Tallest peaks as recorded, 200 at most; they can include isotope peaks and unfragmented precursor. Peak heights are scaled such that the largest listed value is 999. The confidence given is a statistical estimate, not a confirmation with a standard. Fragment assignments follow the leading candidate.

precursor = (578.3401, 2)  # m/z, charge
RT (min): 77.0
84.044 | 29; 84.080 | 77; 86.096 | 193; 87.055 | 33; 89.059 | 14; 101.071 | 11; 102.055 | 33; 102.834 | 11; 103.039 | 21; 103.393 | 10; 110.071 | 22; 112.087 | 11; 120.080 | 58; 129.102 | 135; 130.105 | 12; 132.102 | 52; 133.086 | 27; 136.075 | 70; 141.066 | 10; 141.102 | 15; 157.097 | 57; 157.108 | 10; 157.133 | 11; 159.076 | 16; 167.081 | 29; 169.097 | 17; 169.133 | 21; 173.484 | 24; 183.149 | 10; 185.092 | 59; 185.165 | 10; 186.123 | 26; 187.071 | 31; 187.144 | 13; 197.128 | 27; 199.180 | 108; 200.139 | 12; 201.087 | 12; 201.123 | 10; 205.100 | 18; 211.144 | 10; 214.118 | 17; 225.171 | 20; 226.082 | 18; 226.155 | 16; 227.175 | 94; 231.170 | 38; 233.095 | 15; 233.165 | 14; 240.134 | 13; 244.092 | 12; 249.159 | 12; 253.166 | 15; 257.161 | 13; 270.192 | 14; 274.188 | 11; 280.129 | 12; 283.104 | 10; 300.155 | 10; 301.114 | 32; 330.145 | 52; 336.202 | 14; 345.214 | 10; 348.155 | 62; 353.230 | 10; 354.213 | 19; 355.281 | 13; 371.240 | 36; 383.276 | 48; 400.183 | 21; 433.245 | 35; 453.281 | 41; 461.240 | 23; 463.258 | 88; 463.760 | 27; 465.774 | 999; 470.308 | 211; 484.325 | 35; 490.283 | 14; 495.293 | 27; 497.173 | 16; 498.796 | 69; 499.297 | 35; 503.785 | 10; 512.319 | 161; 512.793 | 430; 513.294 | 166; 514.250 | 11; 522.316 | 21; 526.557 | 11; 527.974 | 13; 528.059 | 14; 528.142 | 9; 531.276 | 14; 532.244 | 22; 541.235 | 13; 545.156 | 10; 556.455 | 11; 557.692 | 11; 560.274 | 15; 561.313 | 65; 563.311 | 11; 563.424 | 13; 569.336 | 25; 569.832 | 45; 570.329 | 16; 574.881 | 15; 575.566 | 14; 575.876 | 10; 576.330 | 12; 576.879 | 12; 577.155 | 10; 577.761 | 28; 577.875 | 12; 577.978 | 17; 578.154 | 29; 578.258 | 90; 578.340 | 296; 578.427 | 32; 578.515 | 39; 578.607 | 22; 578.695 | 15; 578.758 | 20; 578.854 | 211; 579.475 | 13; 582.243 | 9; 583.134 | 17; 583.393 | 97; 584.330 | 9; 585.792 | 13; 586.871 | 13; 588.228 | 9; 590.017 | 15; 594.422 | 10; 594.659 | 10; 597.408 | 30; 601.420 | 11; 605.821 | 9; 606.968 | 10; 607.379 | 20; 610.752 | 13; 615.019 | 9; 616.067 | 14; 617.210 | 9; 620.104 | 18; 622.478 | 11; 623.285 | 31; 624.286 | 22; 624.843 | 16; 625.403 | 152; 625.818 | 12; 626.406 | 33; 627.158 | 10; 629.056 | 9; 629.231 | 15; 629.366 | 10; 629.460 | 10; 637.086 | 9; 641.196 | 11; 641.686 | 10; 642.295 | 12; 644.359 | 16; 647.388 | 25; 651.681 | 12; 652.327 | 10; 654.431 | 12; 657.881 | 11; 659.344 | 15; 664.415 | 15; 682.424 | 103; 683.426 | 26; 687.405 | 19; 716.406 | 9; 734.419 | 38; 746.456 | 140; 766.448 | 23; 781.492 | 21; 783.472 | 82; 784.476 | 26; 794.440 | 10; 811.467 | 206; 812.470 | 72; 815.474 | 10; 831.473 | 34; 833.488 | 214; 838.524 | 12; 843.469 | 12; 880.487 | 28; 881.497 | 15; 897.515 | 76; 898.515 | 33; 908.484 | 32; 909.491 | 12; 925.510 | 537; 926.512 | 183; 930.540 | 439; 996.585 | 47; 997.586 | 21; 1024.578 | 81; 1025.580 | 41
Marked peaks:
925.51  b8
512.79  b9++
578.34  precursor++
811.47  b7
86.10  immonium L/I
926.51  b8 isotope
513.29  b9++ isotope
512.32  b4
625.40  b5
682.42  b6
463.26  b8++
783.47  a7
1024.58  b9
897.52  a8
812.47  b7 isotope
132.10  y1
383.28  b3
996.59  a9
569.83  precursor-NH3++
1025.58  b9 isotope
231.17  y2
484.33  a4
626.41  b5 isotope
898.52  a8 isotope
102.06  immonium E
87.06  immonium N
908.48  b8-NH3
301.11  internal-GEN
597.41  a5
84.04  immonium E-H2O
463.76  b8++ isotope
495.29  b4-NH3
683.43  b6 isotope
784.48  a7 isotope
569.34  precursor-H2O++
997.59  a9 isotope
400.18  internal-GENV
644.36  y6
570.33  precursor-NH3++ isotope
253.17  b2-NH3
664.42  b6-H2O
531.28  y5
270.19  b2
355.28  a3
654.43  a6
909.49  b8-NH3 isotope
112.09  immonium R-NH3
514.25  y5-NH3
283.10  internal-GEN-H2O
345.21  y3
300.16  internal-EIG
794.44  b7-NH3
503.79  b9-H2O++
Interpretation: RLIEIGENVL
Match confidence: almost certain, 99%
Modifications: none
Precursor error: -0.2 ppm
Intensity explained: 41%
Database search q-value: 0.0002
Source protein: DNA polymerase alpha catalytic subunit (POLA1, P09884)
Protein positions: 1115-1124
Precursor neutral mass: 1154.666 Da
Residues the ladder does not order: R1-L2

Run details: Species: Homo sapiens. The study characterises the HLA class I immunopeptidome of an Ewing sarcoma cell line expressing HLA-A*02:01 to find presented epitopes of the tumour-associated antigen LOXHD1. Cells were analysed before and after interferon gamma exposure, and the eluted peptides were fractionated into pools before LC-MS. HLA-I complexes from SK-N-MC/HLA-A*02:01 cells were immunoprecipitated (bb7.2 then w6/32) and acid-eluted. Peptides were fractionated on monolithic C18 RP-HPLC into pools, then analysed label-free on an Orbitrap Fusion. Conditions of this sample: run type: fraction series; strain: SK-N-MC expressing HLA-A*02:01; material: cells; health: Ewing sarcoma; treatment: interferon gamma; dose: 100 IU/mL; time: 24 h; extract: HLA class I peptides (bb7.2 immunoprecipitation); fraction: 6. No digest: the peptides were measured without adding a protease. Fragmentation was carried out by HCD, with Orbitrap Fusion as the instrument.